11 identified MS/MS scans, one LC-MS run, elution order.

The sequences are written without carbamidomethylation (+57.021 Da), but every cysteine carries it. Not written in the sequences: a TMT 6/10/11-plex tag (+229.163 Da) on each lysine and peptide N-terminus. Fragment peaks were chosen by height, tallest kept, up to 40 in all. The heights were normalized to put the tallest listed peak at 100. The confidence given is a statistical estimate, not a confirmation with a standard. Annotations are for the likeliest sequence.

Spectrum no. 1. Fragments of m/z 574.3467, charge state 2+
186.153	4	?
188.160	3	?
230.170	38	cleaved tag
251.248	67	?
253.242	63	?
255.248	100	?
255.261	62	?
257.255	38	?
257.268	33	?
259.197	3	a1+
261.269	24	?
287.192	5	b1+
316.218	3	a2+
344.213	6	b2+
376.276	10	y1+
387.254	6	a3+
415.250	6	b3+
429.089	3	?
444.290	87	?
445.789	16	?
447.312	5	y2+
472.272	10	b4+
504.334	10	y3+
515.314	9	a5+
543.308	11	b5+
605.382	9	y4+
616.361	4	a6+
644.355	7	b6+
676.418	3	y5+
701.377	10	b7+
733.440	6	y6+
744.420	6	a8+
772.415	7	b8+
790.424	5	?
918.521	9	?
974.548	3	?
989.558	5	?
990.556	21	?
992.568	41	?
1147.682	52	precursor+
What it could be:
* GGAGATGAK (0.90)
Chemical formula: C43[13C]8H88N12[15N]2O15 | Theoretical neutral mass: 1146.6763 Da | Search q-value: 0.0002 | From protein: Ubiquinol-cytochrome c reductase core protein 2b (A0A3Q2DA38)

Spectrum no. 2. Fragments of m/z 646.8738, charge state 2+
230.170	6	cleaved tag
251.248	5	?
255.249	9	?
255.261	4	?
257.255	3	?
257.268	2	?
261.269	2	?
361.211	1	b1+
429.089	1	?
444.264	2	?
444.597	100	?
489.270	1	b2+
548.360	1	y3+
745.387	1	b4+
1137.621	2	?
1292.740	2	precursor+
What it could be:
* MQQQATK (0.90)
Chemical formula: C49[13C]8H99N13[15N]2O16S | Theoretical neutral mass: 1291.7324 Da | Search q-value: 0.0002

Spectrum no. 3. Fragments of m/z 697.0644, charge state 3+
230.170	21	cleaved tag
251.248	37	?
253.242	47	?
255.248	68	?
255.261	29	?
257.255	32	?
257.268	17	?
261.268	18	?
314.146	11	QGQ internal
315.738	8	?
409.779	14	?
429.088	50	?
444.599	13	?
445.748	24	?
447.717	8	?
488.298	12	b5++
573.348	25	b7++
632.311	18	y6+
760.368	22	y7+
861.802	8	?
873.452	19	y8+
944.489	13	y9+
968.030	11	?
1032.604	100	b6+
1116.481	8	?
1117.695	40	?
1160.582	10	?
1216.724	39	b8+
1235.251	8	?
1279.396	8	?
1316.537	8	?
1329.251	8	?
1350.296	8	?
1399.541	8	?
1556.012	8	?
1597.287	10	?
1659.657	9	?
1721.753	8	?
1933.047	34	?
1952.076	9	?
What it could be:
* KASTEGIAIQGQQGSR (0.90)
Chemical formula: C82[13C]8H155N25[15N]2O29 | Theoretical neutral mass: 2088.1693 Da | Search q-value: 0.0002 | From protein: Nucleoporin 205 (A0A3Q2CDR8)

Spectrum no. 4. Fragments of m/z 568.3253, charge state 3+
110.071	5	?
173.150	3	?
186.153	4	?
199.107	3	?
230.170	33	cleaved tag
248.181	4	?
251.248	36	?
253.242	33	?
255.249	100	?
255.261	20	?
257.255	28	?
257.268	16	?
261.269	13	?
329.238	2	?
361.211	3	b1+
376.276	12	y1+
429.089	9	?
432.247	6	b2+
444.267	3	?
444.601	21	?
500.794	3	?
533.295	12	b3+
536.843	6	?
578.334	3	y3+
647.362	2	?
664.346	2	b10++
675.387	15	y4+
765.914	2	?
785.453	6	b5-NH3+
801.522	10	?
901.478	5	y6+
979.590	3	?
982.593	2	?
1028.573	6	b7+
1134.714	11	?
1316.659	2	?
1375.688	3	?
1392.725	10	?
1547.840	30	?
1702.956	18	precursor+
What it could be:
* MATLRPEPSDK (0.90)
Chemical formula: C68[13C]8H129N17[15N]2O22S | Theoretical neutral mass: 1701.9489 Da | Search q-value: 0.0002 | From protein: Malic enzyme (A0A3Q2C6D4)

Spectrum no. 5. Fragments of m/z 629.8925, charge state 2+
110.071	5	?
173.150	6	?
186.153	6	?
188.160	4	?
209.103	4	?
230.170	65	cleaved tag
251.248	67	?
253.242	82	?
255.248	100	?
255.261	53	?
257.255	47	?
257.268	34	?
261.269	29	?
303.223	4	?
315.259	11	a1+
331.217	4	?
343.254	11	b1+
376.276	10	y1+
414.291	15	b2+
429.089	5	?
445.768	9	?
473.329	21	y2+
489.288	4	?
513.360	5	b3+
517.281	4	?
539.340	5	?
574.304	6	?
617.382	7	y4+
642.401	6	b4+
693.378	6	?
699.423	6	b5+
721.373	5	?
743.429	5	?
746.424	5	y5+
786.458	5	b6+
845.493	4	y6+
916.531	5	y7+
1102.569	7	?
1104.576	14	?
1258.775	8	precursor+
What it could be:
* LAVEGSPK (0.99)
Chemical formula: C51[13C]8H101N11[15N]2O16 | Theoretical neutral mass: 1257.7698 Da | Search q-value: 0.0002 | From protein: Protein sel-1 homolog 1 (A0A3Q2DFV6)
Looks chimeric with: TGEGFYK/2 at m/z 630.36, with b3+ 517.281, y2+ 539.340, b4+ 574.304, b5+ 721.373, y4+ 743.429

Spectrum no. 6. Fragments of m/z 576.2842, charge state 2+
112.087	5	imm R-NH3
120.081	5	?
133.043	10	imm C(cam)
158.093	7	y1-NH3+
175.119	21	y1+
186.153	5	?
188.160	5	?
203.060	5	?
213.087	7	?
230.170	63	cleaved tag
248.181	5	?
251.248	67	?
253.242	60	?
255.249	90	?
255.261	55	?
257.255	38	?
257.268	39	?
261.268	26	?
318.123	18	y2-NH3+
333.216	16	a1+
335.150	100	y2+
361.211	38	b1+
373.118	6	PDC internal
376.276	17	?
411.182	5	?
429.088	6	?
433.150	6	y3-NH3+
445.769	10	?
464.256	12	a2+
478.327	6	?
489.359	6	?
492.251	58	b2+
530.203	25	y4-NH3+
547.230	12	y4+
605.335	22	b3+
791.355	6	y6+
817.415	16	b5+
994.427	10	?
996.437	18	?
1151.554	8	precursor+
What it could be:
* MMIPDCR (0.99)
Chemical formula: C44[13C]4H83N12[15N]O13S3 | Theoretical neutral mass: 1150.5500 Da | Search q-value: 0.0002 | From protein: Tubulin-specific chaperone A (A0A3Q2E4L6)

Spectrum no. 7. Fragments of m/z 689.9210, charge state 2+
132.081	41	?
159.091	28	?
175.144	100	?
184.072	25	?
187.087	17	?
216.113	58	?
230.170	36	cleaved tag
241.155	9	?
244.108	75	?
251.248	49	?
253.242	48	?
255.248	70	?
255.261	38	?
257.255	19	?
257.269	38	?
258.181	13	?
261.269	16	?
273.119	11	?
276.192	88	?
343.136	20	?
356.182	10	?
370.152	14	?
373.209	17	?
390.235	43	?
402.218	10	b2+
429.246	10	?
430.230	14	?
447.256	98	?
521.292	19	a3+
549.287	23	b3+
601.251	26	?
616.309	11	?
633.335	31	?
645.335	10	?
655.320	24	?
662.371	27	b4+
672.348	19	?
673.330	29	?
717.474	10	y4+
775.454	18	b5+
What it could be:
* DGFIIVEK (0.90)
Chemical formula: C59[13C]8H109N11[15N]2O17 | Theoretical neutral mass: 1377.8273 Da | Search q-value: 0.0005 | From protein: Cofilin-2-like (A0A3Q2D7M3)

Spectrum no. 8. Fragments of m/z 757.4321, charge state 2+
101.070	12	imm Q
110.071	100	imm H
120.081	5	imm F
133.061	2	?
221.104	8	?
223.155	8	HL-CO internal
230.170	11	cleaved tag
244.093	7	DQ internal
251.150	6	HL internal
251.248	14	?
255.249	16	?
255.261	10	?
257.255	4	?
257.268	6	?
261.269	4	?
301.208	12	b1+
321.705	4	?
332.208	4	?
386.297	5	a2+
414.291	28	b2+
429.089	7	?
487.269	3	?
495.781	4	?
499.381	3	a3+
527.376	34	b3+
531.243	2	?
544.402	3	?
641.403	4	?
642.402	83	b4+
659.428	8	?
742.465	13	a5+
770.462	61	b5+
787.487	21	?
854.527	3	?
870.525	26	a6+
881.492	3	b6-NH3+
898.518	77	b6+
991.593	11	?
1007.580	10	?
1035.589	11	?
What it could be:
* ALLDQQHLVFT (0.99)
Chemical formula: C67[13C]4H113N16[15N]O19 | Theoretical neutral mass: 1512.8503 Da | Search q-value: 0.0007 | From protein: Rho GTPase-activating protein 1-like (A0A3Q2CZL5)

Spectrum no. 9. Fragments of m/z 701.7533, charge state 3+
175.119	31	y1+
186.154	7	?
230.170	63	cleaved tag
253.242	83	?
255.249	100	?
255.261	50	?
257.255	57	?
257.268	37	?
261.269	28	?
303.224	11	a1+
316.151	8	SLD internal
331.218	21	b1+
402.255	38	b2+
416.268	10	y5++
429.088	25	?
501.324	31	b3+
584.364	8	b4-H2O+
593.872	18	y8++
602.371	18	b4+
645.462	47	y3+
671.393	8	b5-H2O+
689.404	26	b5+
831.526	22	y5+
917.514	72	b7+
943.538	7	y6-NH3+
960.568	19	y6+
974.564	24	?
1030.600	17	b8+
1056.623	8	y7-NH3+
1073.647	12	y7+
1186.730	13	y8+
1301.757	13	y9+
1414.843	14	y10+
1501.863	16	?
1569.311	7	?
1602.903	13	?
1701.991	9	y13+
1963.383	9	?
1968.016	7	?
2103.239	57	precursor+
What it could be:
* TAVTSLDLIEADLKR (0.99)
Chemical formula: C87[13C]8H165N21[15N]2O29 | Theoretical neutral mass: 2102.2353 Da | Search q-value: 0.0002

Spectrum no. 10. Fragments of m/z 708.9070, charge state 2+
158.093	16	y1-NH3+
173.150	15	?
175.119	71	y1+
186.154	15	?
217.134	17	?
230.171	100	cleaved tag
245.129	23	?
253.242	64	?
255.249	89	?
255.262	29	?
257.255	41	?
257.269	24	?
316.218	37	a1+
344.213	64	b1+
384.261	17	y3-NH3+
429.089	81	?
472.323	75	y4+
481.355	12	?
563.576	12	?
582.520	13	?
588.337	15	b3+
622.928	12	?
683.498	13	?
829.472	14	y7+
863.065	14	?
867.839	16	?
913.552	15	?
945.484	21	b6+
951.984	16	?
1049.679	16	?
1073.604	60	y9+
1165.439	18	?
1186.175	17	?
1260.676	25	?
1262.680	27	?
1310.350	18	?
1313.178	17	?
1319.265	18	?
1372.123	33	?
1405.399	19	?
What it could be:
* NPFLEDALLR (0.90)
Chemical formula: C62[13C]4H106N15[15N]O18 | Theoretical neutral mass: 1415.7976 Da | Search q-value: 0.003 | From protein: Acyl-CoA dehydrogenase family member 11-like (A0A3Q2CU91)

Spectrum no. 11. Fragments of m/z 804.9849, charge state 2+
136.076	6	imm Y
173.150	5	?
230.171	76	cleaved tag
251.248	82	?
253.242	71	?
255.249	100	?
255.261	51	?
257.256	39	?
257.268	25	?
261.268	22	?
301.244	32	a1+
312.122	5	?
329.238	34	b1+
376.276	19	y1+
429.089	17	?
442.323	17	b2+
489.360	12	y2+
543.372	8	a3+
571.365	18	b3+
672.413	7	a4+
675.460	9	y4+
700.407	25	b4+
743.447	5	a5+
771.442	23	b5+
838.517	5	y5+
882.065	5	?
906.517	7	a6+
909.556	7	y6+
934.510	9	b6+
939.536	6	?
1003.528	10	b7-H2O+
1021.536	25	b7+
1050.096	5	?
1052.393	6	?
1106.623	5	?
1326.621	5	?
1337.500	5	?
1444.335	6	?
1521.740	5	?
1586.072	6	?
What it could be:
* VLEEAYSVLK (0.99)
Chemical formula: C69[13C]8H127N13[15N]2O21 | Theoretical neutral mass: 1607.9540 Da | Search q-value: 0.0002 | From protein: Arsenite methyltransferase (A0A3Q2GNH6)

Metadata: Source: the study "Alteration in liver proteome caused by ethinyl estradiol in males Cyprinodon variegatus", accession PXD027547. Sample organism: Cyprinodon variegatus. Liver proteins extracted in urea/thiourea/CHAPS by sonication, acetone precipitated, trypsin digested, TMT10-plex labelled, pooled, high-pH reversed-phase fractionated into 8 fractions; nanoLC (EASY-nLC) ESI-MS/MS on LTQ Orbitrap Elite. Sample conditions: run type: fraction series; material: liver; sex: male; TMT mix: 5 ethinyl estradiol 100 ng/L pools and 5 solvent control (DMSO) pools; time: 7 days exposure. Digestion: trypsin. Acquired on LTQ Orbitrap Elite.